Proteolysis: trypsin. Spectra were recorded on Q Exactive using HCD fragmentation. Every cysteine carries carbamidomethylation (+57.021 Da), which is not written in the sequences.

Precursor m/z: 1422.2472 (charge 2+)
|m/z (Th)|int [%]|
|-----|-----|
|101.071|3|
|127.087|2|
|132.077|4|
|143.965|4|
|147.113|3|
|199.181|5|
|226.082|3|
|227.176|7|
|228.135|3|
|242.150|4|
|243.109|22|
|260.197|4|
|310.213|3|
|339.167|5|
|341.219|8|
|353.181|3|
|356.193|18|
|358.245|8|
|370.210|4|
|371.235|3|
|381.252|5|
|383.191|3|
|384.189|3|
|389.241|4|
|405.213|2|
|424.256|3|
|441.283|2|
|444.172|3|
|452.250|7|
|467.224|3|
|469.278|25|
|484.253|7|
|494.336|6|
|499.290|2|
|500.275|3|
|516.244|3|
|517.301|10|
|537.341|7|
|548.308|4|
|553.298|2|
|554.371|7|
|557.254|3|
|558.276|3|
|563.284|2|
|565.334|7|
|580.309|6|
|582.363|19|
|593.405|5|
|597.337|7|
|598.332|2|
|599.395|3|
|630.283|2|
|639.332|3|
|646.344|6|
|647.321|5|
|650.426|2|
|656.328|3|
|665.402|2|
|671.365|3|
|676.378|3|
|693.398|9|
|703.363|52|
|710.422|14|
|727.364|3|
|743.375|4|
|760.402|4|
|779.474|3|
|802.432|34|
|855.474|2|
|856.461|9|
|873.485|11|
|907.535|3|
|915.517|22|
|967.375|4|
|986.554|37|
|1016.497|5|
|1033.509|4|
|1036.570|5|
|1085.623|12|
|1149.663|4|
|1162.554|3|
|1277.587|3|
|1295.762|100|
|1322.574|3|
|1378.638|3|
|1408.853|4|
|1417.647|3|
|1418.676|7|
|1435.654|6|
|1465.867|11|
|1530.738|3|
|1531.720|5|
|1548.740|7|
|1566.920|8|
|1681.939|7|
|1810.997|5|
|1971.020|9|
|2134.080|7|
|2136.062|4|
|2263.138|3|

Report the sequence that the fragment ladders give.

The precursor sits at m/z 1422.2472 with charge 2+, so the neutral mass is 2842.480 Da.

Beginning at water plus a proton (19.018), read the y ions from the C-terminus:
y1 147.113: +128.095 = K
y2 260.197: +113.084 = L/I
y3 389.241: +129.044 = E
y4 517.301: +128.060 = Q
y5 646.344: +129.043 = E
y6 703.363: +57.019 = G
y7 802.432: +99.069 = V
y8 915.517: +113.085 = L/I
y9 986.554: +71.037 = A
y10 1085.623: +99.069 = V
y12 1295.762: +210.139 = tentatively L/I + P, order unknown
y13 1408.853: +113.091 = L/I
y14 1465.867: +57.014 = G
y15 1566.920: +101.053 = T
y16 1681.939: +115.019 = D
y17 1810.997: +129.058 = E
y18 1971.020: +160.023 = C(+57.02)
y19 2134.080: +163.060 = Y
From the last y ion to the whole peptide (MH+): 709.41 = residues not identified by this step

b series from the N-terminal end, starting value H+ (1.007):
b2 227.176: +226.169 = possibly L/I + L/I
b3 341.219: +114.043 = N
b4 469.278: +128.059 = Q
b5 582.363: +113.085 = L/I
b6 710.422: +128.059 = Q
b7 873.485: +163.063 = Y
b8 1033.509: +160.024 = C(+57.02)
b9 1162.554: +129.045 = E
b10 1277.587: +115.033 = D
b11 1378.638: +101.051 = T
b12 1435.654: +57.016 = G
b13 1548.740: +113.086 = L/I

Reading, N- to C-terminus: {226.169}NQLQYCEDTGL{210.139}VALVGEQELK (unresolved stretches are given as masses). L = Leu or Ile.

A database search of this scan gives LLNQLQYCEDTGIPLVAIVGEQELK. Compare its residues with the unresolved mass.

The gap of 226.169 is LL, calculated 226.168.
The gap of 210.139 is PL, calculated 210.137.
Calculated mass 2842.479 Da; observed 2842.480 Da.

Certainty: 99%
Fragment assignments:
imm Q	101.071
y1	147.113
a2	199.181
b2	227.176
internal-LN	228.135
internal-QL	242.150
internal-NQ	243.109
y2	260.197
internal-PLV	310.213
b3	341.219
internal-LNQ	356.193
internal-QLQ	370.210
internal-GIPL	381.252
y3	389.241
internal-LQY	405.213
a4	441.283
internal-GEQE	444.172
b4-NH3	452.250
b4	469.278
internal-NQLQ	484.253
internal-PLVAI	494.336
y4-H2O	499.290
y4-NH3	500.275
y4	517.301
a5	554.371
b5-NH3	565.334
b5	582.363
internal-PLVAIV	593.405
y5	646.344
b6-NH3	693.398
y6	703.363
b6	710.422
y7	802.432
b7-H2O	855.474
b7-NH3	856.461
b7	873.485
y8	915.517
y9	986.554
b8-NH3	1016.497
b8	1033.509
y10	1085.623
b9	1162.554
b10	1277.587
y12	1295.762
b11	1378.638
y13	1408.853
b12-H2O	1417.647
b12	1435.654
y14	1465.867
b13-H2O	1530.738
b13-NH3	1531.720
b13	1548.740
y15	1566.920
y16	1681.939
y17	1810.997
y18	1971.020
y19	2134.080